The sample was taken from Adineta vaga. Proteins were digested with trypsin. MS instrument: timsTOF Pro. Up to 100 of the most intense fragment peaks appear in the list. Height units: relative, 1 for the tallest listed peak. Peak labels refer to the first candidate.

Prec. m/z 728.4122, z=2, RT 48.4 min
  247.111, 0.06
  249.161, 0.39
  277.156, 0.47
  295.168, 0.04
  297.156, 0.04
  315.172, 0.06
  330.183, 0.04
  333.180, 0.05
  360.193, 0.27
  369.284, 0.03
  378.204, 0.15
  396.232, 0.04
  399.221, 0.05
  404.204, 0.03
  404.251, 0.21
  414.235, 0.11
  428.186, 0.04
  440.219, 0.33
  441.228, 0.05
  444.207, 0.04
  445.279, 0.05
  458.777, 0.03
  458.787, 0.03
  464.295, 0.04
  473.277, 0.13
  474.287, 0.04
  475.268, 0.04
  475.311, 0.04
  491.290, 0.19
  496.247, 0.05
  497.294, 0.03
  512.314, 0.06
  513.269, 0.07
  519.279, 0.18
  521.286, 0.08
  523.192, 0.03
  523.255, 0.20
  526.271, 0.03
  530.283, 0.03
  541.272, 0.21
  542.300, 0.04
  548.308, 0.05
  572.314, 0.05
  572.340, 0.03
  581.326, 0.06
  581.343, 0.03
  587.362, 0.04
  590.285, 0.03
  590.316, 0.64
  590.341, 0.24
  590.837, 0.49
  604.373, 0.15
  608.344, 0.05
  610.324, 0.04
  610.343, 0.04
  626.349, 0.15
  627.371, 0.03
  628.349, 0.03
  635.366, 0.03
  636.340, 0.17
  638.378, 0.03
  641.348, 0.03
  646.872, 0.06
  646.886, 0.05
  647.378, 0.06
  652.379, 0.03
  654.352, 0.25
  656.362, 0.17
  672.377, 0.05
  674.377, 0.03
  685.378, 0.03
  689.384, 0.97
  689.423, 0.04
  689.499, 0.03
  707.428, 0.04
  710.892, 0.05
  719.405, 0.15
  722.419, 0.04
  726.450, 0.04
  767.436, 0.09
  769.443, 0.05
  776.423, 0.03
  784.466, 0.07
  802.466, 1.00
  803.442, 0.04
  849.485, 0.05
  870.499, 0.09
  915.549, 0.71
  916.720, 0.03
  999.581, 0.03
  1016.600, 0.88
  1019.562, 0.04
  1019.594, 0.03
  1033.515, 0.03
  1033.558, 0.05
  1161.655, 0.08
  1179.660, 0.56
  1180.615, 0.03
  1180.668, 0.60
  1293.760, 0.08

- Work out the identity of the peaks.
  249.161 a2, 277.156 b2, 360.193 LYT-H2O internal, 378.204 LYT internal, 404.251 y3, 414.235 VADK internal, 440.219 b3, 444.207 ADKE internal, 491.290 LYTL internal, 513.269 a4, 519.279 y4, 523.255 b4-H2O, 541.272 b4, 581.326 y10-H2O 2+, 590.316 y5, 590.341 y10 2+, 590.837 b10 2+, 636.340 b5-H2O, 646.872 y11 2+, 647.378 y11 2+ 13C, 654.352 b5, 689.384 y6, 719.405 precursor-H2O 2+, 767.436 b6, 784.466 y7-H2O, 802.466 y7, 915.549 y8, 999.581 y9-NH3, 1016.600 y9, 1161.655 y10-H2O, 1179.660 y10, 1180.668 b10

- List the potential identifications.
  YLYTLIVADKEK, 99%

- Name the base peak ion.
  Peak m/z 802.466 -> y7: the last 7 residues (IVADKEK), charge 1+.

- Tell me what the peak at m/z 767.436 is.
  The ion b6 accounts for m/z 767.436: the first 6 residues (YLYTLI), charge 1+.

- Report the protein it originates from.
  Large ribosomal subunit protein eL38 (EDS130_LOCUS21191, A0A814QSC6, Adineta ricciae), residues 47 to 58 (shared; other genes: 1).